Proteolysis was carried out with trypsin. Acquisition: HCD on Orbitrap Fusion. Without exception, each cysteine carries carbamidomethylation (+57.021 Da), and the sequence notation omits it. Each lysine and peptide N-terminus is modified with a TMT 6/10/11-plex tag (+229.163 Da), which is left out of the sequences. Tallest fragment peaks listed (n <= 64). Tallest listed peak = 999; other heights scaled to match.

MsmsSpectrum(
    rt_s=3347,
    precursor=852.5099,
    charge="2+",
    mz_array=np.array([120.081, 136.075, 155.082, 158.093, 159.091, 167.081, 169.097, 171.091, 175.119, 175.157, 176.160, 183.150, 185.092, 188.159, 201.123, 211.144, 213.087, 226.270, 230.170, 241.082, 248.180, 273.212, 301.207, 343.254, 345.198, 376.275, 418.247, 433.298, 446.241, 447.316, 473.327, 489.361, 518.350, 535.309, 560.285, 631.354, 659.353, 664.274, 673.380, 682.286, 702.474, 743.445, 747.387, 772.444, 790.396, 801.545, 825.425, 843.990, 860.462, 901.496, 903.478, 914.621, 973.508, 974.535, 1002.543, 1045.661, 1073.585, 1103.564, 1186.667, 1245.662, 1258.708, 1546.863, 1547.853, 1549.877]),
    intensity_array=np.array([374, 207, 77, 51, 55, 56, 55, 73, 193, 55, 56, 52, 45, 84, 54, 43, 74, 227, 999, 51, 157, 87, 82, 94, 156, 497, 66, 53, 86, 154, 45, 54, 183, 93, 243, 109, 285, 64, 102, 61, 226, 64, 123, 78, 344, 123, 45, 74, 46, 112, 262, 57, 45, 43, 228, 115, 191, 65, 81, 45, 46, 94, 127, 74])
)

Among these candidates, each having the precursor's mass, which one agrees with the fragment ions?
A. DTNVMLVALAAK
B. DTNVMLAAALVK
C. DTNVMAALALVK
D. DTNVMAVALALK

Select A (DTNVMLVALAAK).

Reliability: very high, 99%
Ions assigned:
* 376.275 = y1
* 447.316 = y2
* 518.350 = y3
* 702.474 = y5
* 801.545 = y6
* 914.621 = y7
* 1045.661 = y8
* 345.198 = b1
* 446.241 = b2
* 560.285 = b3
* 659.353 = b4
* 790.396 = b5
* 903.478 = b6
* 1002.543 = b7
* 1073.585 = b8
* 1186.667 = b9
* 418.247 = a2
* 843.990 = prec-NH3++
* 230.170 = intact tag